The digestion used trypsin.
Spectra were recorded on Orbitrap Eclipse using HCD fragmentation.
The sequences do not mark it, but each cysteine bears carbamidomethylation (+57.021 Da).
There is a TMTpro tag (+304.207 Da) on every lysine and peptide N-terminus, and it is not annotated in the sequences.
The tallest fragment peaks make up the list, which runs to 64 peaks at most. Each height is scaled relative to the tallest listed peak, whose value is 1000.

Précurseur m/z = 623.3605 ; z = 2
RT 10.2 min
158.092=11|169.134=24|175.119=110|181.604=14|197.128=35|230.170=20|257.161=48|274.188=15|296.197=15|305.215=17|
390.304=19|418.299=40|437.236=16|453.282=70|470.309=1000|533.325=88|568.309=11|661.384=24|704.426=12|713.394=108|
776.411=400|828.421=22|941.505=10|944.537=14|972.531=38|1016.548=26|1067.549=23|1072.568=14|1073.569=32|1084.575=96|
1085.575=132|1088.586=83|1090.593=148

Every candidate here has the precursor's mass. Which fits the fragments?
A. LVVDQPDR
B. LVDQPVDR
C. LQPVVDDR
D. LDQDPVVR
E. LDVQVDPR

D

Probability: 99%
Fragment matches: 158.09: y1-17, 169.13: internal PV-28, 175.12: y1, 197.13: internal PV, 257.16: y2-17, 274.19: y2, 296.20: internal PVV, 305.22: whole tag, 390.30: a1, 418.30: b1, 453.28: y4-17, 470.31: y4, 533.33: b2, 568.31: y5-17, 661.38: b3, 713.39: y6, 776.41: b4, 828.42: y7, 944.54: a6, 972.53: b6